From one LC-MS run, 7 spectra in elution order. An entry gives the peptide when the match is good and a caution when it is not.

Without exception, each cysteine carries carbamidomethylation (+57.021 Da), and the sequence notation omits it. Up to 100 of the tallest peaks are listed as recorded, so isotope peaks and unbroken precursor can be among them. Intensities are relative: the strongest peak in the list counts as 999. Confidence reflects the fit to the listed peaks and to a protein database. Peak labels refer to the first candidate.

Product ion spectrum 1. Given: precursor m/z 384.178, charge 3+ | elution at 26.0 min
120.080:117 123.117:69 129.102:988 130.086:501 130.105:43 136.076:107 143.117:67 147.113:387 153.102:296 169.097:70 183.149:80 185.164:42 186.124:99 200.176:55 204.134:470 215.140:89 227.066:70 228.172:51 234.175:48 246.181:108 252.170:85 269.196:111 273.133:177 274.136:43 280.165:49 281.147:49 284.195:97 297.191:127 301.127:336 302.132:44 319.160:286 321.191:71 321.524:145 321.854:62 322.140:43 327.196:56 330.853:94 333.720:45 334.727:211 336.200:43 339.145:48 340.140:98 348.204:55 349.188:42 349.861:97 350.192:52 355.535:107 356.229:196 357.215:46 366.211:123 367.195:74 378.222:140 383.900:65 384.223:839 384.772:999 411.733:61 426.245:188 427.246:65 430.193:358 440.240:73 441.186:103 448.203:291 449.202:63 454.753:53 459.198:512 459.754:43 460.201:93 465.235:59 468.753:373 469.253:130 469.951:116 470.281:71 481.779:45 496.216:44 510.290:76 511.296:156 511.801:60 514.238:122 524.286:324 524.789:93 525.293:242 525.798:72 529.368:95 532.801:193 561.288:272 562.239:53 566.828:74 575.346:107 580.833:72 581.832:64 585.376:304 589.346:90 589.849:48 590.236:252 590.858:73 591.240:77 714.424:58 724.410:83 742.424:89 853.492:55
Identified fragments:
147.11: y1
204.13: y2
319.16: y3
448.20: y4
561.29: y5
281.15: y5++
301.13: b2
459.20: b4
590.24: b5
129.10: y1-H2O
130.09: y1-NH3
186.12: y2-H2O
430.19: y4-H2O
441.19: b4-H2O
273.13: a2
322.14: internal-YTG
136.08: Y immonium
130.11: y1-H2O isotope
274.14: a2 isotope
302.13: b2 isotope
460.20: b4 isotope
591.24: b5 isotope
Assignment: HYTGMLEDGK (99%)

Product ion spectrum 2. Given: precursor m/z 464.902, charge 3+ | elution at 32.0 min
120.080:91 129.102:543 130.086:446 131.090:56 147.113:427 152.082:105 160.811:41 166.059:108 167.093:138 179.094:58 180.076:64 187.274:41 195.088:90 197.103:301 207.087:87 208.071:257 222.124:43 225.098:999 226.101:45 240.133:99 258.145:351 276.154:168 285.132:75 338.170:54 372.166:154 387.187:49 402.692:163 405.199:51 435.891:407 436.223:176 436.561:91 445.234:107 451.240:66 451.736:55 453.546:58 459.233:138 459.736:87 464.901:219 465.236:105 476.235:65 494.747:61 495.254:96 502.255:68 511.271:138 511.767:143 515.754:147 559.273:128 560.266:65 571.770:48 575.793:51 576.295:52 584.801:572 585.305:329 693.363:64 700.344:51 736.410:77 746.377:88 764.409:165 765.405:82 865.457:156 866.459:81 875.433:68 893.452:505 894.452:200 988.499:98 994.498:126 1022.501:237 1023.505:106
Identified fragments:
147.11: y1
276.15: y2
405.20: y3
476.24: y4
511.27: y8++
584.80: y9++
435.89: y10+++
225.10: b2
372.17: b3
338.17: b5++
402.69: b6++
459.23: b7++
988.50: b8
494.75: b8++
559.27: b9++
129.10: y1-H2O
130.09: y1-NH3
258.15: y2-H2O
387.19: y3-H2O
700.34: y6-H2O
575.79: y9-H2O++
576.30: y9-NH3++
207.09: b2-H2O
197.10: a2
464.90: parent+++
285.13: internal-HF
451.24: internal-FFR
120.08: F immonium
131.09: y1-NH3 isotope
226.10: b2 isotope
436.22: y10+++ isotope
436.56: y10+++ 2nd isotope
459.74: b7++ isotope
465.24: parent+++ isotope
511.77: y8++ isotope
585.31: y9++ isotope
Assignment: SHFFRELAEEK (99%)
Protein: Ferritin light chain (FTL, P02792)

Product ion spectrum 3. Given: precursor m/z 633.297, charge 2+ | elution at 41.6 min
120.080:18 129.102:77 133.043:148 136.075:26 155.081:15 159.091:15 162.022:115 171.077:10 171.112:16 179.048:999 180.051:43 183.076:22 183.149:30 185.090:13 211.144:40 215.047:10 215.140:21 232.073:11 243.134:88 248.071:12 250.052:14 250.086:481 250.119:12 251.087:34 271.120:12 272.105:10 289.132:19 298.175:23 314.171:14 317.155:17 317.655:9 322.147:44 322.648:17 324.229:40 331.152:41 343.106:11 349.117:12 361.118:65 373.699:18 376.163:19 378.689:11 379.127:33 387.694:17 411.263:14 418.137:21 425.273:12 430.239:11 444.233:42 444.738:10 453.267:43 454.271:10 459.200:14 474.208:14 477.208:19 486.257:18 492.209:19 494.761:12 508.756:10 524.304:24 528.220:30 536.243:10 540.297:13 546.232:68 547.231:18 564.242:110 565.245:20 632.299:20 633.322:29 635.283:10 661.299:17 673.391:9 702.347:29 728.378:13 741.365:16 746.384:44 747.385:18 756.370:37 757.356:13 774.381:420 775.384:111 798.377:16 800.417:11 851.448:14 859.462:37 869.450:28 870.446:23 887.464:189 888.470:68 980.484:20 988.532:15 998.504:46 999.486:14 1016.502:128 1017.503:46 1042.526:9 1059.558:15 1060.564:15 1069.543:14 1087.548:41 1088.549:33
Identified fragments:
179.05: y1
250.09: y2
379.13: y3
492.21: y4
702.35: y6
289.13: b2
376.16: b3
477.21: b4
564.24: b5
661.30: b6
331.15: b6++
774.38: b7
387.69: b7++
887.46: b8
444.23: b8++
1016.50: b9
508.76: b9++
1087.55: b10
232.07: y2-H2O
361.12: y3-H2O
271.12: b2-H2O
272.11: b2-NH3
459.20: b4-H2O
546.23: b5-H2O
322.15: b6-H2O++
756.37: b7-H2O
757.36: b7-NH3
378.69: b7-H2O++
869.45: b8-H2O
998.50: b9-H2O
999.49: b9-NH3
1069.54: b10-H2O
746.38: a7
183.15: internal-PL-CO
185.09: internal-SP
211.14: internal-PL
215.14: internal-LE-CO
243.13: internal-LE
248.07: internal-CS
298.18: internal-SPL
314.17: internal-LEA
324.23: internal-PLL
349.12: internal-CST
411.26: internal-SPLL
453.27: internal-PLLE
524.30: internal-PLLEA
133.04: C(cam) immonium
180.05: y1 isotope
251.09: y2 isotope
322.65: b6-H2O++ isotope
444.74: b8++ isotope
454.27: internal-PLLE isotope
547.23: b5-H2O isotope
565.25: b5 isotope
747.39: a7 isotope
775.38: b7 isotope
870.45: b8-H2O isotope
888.47: b8 isotope
1017.50: b9 isotope
1088.55: b10 isotope
Assignment: KCSTSPLLEAC (99%)
Protein: Lactotransferrin (LTF, P02788)

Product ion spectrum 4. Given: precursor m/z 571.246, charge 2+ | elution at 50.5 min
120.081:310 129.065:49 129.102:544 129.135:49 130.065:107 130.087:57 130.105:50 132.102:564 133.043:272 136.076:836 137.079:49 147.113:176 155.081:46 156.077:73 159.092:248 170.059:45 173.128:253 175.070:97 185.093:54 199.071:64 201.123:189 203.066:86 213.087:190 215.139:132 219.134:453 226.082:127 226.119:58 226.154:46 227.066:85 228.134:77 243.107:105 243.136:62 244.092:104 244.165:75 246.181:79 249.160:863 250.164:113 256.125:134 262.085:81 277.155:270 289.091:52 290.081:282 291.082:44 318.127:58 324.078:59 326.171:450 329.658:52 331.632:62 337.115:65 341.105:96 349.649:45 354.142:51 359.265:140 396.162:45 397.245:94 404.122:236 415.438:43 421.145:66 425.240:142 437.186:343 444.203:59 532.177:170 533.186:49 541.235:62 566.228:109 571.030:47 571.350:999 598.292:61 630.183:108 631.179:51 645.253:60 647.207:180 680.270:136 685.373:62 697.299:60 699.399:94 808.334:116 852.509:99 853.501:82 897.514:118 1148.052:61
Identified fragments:
132.10: y1
219.13: y2
277.16: b2
437.19: b3
566.23: b4
680.27: b5
808.33: b6
201.12: y2-H2O
444.20: y4-H2O
249.16: a2
404.12: internal-CEN
133.04: C(cam) immonium
136.08: Y immonium
137.08: Y immonium isotope
250.16: a2 isotope
Assignment: YICENQDSI (99%)
Protein: Albumin (ALB, P02768)

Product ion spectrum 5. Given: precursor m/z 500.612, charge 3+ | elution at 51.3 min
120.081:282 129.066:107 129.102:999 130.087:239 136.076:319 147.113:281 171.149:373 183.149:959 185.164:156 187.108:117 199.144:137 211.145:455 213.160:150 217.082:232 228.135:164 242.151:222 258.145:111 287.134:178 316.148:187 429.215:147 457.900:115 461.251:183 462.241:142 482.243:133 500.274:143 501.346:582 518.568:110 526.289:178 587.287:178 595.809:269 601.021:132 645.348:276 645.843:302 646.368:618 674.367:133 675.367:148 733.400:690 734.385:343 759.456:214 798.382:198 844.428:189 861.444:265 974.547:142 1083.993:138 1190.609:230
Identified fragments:
147.11: y1
461.25: y4
646.37: y6
733.40: y7
974.55: y9
1190.61: y11
595.81: y11++
645.35: y12++
211.15: b2
526.29: b5
129.10: y1-H2O
130.09: y1-NH3
258.15: y3-NH3
844.43: y8-NH3
183.15: a2
129.07: internal-GA
185.16: internal-IV-CO
187.11: internal-VS
213.16: internal-IV
217.08: internal-SE
242.15: internal-LQ
316.15: internal-VSE
Assignment: PIVSELQSGKWGAK (99%)
Protein: Coagulation factor XIII A chain (F13A1, P00488)

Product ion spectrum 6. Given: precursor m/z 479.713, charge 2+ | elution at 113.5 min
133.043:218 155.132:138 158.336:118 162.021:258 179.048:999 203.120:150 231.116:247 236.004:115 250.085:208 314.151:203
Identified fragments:
179.05: y1
250.09: y2
231.12: b2
203.12: a2
133.04: C(cam) immonium
Assignment: MVMTVFAC (65%); alternatively other (35%)

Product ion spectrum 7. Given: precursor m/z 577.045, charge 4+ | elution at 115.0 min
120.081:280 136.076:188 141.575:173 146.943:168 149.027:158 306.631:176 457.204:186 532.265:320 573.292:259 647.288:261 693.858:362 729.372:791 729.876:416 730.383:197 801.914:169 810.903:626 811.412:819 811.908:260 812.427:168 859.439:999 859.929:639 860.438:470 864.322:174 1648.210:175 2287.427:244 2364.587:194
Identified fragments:
532.27: y4
647.29: y5
693.86: y11++
729.37: y12++
810.90: y13++
859.44: y14++
573.29: y14+++
801.91: y13-H2O++
457.20: b5-H2O
136.08: Y immonium
729.88: y12++ isotope
730.38: y12++ 2nd isotope
811.41: y13++ isotope
811.91: y13++ 2nd isotope
Assignment: STQSAIPYALRVELEDWNGR (90%)
Protein: Fibrinogen gamma chain (FGG, P02679)

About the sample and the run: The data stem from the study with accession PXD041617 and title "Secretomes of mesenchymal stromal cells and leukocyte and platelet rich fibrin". organism=Homo sapiens. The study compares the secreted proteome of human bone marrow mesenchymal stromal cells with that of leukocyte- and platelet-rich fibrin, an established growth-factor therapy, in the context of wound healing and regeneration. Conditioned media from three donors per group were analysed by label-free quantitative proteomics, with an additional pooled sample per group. Sample conditions: material: L-PRF conditioned medium; extract: conditioned medium, 3 kDa ultrafiltration. enzyme=trypsin. The instrument in this experiment was LTQ Orbitrap Elite; ions were fragmented by HCD.